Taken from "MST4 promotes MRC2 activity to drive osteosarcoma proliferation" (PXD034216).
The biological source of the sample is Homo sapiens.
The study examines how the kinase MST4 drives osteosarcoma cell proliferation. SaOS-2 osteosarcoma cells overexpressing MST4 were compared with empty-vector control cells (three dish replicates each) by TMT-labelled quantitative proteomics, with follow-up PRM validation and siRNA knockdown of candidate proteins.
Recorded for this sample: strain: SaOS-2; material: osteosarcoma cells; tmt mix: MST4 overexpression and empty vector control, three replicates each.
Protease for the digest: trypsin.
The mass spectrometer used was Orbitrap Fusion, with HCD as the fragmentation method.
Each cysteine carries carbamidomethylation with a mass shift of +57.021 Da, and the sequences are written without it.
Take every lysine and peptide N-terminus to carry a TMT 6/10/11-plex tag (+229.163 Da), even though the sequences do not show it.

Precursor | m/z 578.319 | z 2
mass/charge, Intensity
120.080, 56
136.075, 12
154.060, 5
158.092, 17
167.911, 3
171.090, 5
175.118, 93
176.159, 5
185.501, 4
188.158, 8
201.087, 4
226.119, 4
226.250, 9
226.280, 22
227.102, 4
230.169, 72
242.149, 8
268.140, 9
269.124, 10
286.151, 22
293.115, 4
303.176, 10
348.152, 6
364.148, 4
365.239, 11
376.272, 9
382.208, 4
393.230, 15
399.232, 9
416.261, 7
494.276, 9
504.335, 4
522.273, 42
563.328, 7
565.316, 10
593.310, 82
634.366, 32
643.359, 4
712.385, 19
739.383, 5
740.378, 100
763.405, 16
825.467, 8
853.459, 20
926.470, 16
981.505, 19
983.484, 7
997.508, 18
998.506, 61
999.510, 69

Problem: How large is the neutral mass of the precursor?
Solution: Multiplying (m/z − 1.00728) by 2 gives a neutral mass of 1154.623 Da.

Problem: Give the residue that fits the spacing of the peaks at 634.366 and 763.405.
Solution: Gap 129.039: glutamate (E), residue mass 129.043.

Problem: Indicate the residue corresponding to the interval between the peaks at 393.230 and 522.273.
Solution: The observed gap, 129.043, agrees with the residue mass of glutamate (E), 129.043.

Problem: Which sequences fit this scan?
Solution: {"YEAFLQR": 0.99}

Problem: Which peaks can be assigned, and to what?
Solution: 120.080 imm F, 136.075 imm Y, 158.092 y1-NH3, 175.118 y1, 201.087 int EA, 230.169 tag ion, 242.149 int LQ, 286.151 y2-NH3, 303.176 y2, 348.152 int EAF, 365.239 a1, 382.208 y6^2, 393.230 b1, 399.232 y3-NH3, 416.261 y3, 494.276 a2, 522.273 b2, 563.328 y4, 565.316 a3, 593.310 b3, 634.366 y5, 712.385 a4, 740.378 b4, 763.405 y6, 825.467 a5, 853.459 b5